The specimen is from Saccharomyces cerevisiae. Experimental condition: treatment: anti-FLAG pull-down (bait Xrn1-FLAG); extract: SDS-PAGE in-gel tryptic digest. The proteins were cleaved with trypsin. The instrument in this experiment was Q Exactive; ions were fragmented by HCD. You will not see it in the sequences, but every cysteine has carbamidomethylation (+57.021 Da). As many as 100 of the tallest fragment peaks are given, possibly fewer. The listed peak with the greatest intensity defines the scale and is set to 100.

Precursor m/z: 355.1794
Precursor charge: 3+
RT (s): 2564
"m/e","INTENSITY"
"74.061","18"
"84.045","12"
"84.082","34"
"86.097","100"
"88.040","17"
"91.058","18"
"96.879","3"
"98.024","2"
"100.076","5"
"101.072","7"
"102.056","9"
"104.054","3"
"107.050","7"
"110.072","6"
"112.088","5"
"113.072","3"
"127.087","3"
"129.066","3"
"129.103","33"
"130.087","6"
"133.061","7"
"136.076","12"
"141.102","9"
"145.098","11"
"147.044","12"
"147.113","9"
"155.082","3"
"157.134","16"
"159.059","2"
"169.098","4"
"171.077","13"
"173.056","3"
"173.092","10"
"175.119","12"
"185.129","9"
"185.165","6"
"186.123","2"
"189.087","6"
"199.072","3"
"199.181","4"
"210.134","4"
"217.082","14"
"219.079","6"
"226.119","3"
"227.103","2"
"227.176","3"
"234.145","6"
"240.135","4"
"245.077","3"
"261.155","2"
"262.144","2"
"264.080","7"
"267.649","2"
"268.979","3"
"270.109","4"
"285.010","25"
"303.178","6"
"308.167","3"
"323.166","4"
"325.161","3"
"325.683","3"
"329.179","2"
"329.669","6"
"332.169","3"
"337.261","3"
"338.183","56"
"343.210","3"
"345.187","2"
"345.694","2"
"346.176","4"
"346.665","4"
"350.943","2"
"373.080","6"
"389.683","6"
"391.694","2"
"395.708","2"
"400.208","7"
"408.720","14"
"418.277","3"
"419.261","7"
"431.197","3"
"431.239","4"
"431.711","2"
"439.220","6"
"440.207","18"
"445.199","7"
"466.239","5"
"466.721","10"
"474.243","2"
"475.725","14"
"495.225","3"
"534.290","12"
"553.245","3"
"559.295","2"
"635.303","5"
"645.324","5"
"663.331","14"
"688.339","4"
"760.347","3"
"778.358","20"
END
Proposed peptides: {"IATDEN[+0.9840]GKSK": 0.99}
Calculated monoisotopic mass: 1062.5193 Da
Backbone bonds with an ion: 8 of 9
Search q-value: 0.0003
Taxon: Saccharomyces cerevisiae
Observed mass: 1062.516 Da
Fragment ions: 74.061 is y1^2 | 84.045 is immonium E-H2O | 84.082 is immonium K-NH3 | 86.097 is immonium L/I | 88.040 is immonium D | 102.056 is immonium E | 129.103 is y1-H2O | 130.087 is y1-NH3 | 147.113 is y1 | 157.134 is a2 | 185.129 is b2 | 210.134 is y4^2 | 234.145 is y2 | 267.649 is y5^2 | 323.166 is y6-H2O^2 | 332.169 is y6^2 | 389.683 is y7^2 | 419.261 is y4 | 440.207 is y8^2 | 466.721 is y9-H2O^2 | 475.725 is y9^2 | 534.290 is y5 | 645.324 is y6-H2O | 663.331 is y6 | 760.347 is y7-H2O | 778.358 is y7